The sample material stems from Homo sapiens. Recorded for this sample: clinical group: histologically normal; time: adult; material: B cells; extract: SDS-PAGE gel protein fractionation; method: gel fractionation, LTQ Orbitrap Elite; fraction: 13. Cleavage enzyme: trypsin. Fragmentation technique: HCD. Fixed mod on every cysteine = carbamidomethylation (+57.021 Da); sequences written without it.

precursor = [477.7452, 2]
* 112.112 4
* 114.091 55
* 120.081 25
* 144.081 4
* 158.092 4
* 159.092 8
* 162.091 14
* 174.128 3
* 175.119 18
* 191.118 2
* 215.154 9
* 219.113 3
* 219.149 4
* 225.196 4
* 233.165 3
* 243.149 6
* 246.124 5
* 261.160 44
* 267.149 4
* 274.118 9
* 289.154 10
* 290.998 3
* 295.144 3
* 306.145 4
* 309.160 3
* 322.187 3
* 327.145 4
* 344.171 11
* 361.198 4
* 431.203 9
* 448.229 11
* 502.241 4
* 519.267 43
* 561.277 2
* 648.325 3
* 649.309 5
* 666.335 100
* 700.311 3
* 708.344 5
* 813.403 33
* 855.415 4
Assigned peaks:
175.119 y1 +R
361.198 y2 +W
448.229 y3 +S
519.267 y4 +A
666.335 y5 +F
813.403 y6 +F
289.154 b2 +[Acetyl]-VF
158.092 y1-NH3
344.171 y2-NH3
431.203 y3-NH3
502.241 y4-NH3
648.325 y5-H2O
649.309 y5-NH3
114.091 a1
261.160 a2
191.118 int(FA-CO)
219.113 int(FA)
246.124 int(SW-CO)
267.149 int(FF-CO)
274.118 int(SW)
295.144 int(FF)
306.145 int(FAS)
120.081 imm F
159.092 imm W
Best match: [Acetyl]-VFFASWR
How sure: almost certain
Mods: acetylation on the N-terminus; Elemental formula: C48H63N11O10; Explained intensity: 84%; Neutral mass: 953.476 Da; Order taken from the database: none